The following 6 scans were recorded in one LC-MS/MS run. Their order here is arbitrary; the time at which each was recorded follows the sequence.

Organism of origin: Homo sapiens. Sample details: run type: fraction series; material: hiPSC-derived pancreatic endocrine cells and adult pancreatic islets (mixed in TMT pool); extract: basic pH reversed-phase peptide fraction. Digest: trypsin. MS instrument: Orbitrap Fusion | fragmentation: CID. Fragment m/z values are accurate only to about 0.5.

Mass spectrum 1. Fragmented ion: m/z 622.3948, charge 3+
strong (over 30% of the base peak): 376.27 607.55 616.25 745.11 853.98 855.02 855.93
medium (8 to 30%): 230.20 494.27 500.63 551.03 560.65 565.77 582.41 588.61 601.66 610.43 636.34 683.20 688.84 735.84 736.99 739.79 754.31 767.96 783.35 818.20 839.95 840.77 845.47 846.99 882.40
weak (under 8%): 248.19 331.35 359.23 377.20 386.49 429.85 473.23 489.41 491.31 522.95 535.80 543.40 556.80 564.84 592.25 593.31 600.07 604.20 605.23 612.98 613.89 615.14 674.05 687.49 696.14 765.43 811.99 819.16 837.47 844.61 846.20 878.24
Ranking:
1. [TMT6plex]-TGLK[TMT6plex]ELEFLK[TMT6plex] (0.99)
Assignments: 376.27 = y1, 745.11 = b9++, 616.25 = precursor-H2O+++, 551.03 = b6++, 494.27 = b5++, 739.79 = y8++, 683.20 = y7++, 688.84 = b8++, 767.96 = y9++, 636.34 = y3, 377.20 = y1 isotope, 765.43 = y4, 489.41 = y2, 331.35 = b1, 359.23 = y1-NH3, 473.23 = a3
tR = 142.2 min

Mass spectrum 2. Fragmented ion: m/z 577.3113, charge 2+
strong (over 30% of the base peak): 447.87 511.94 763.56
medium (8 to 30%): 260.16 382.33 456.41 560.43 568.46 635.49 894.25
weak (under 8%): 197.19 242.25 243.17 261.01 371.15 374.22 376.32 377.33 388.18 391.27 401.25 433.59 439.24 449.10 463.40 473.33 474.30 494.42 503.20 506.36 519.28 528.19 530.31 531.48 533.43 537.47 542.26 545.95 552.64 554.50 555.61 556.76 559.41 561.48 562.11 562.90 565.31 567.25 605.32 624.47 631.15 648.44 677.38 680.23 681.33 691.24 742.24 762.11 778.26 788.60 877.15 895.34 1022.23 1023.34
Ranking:
1. [TMT6plex]-YLEQMQI (0.99)
Assignments: 763.56 = b4, 894.25 = b5, 568.46 = precursor-H2O++, 260.16 = y2, 635.49 = b3, 242.25 = y2-H2O, 374.22 = y3-NH3, 391.27 = y3, 895.34 = b5 isotope, 506.36 = b2, 519.28 = y4, 648.44 = y5
tR = 116.4 min

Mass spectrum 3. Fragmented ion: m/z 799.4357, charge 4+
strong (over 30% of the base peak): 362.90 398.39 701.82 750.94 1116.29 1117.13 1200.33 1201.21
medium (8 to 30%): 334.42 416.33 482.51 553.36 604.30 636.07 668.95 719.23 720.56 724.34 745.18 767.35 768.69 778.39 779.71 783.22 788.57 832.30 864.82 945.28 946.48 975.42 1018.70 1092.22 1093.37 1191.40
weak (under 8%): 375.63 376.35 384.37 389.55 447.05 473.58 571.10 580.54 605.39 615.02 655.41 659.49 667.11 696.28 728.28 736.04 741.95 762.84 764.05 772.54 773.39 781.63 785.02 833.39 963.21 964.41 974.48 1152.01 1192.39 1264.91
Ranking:
1. [TMT6plex]-SVHNGAPAPVSGEK[TMT6plex]DVVFLLDGSEGVR (0.99)
Assignments: 398.39 = b6++, 1200.33 = y21++, 1116.29 = y19++, 362.90 = b5++, 701.82 = b17+++, 750.94 = b18+++, 767.35 = a6, 482.51 = b8++, 778.39 = b6-NH3, 719.23 = y7, 1018.70 = y17++, 604.30 = y6, 668.95 = b16+++, 768.69 = y20+++, 832.30 = y8, 788.57 = b19+++, 724.34 = b5, 975.42 = y16++, 334.42 = b4++, 553.36 = b3, 945.28 = y9, 605.39 = y6 isotope, 833.39 = y8 isotope, 1152.01 = y20++
tR = 141.7 min

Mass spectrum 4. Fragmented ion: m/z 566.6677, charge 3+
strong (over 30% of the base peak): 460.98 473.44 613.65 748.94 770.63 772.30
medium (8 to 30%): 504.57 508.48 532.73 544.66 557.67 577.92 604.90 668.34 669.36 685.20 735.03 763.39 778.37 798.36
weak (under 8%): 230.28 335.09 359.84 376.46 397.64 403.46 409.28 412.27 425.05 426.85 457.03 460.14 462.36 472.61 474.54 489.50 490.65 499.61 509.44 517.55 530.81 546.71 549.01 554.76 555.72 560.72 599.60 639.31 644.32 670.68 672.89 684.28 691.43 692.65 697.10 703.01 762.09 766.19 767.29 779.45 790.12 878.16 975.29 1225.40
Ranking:
1. [TMT6plex]-MK[TMT6plex]SDSFAPK[TMT6plex] (0.99)
Assignments: 460.98 = b4++, 473.44 = y2, 613.65 = b7++, 778.37 = y5, 577.92 = b6++, 544.66 = y3, 504.57 = b5++, 376.46 = y1, 474.54 = y2 isotope, 779.45 = y5 isotope, 691.43 = y4
tR = 61.3 min

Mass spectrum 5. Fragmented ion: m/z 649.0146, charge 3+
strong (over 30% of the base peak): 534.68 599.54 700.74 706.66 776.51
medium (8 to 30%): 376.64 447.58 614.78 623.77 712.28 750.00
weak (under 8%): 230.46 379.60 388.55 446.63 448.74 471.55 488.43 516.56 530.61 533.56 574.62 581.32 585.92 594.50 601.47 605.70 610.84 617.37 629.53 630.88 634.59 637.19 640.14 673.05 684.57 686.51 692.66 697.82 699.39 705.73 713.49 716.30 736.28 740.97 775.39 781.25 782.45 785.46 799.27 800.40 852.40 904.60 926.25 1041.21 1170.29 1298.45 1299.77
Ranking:
1. [TMT6plex]-NGEAVPEDEQISAK[TMT6plex] (0.99)
Assignments: 706.66 = b11++, 700.74 = b5, 534.68 = y3, 776.51 = b13-H2O++, 623.77 = y9++, 376.64 = y1, 750.00 = b12++, 447.58 = y2, 614.78 = y9-H2O++, 516.56 = y3-H2O, 697.82 = b11-H2O++, 601.47 = b4, 448.74 = y2 isotope
tR = 56.4 min

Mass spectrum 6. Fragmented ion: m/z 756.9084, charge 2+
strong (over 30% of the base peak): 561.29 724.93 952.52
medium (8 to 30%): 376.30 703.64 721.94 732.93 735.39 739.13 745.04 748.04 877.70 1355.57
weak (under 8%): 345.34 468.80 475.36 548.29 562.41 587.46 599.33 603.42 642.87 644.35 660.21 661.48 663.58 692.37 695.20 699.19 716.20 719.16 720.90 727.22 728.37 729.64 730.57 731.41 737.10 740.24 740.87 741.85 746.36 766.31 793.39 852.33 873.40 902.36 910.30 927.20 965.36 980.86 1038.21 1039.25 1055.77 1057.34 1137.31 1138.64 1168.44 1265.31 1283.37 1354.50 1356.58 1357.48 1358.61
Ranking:
1. [TMT6plex]-DTDWYQVK[TMT6plex] (0.99)
Assignments: 952.52 = y5, 561.29 = b3, 748.04 = precursor-H2O++, 376.30 = y1, 910.30 = b5, 475.36 = y2, 603.42 = y3, 562.41 = b3 isotope
tR = 77.7 min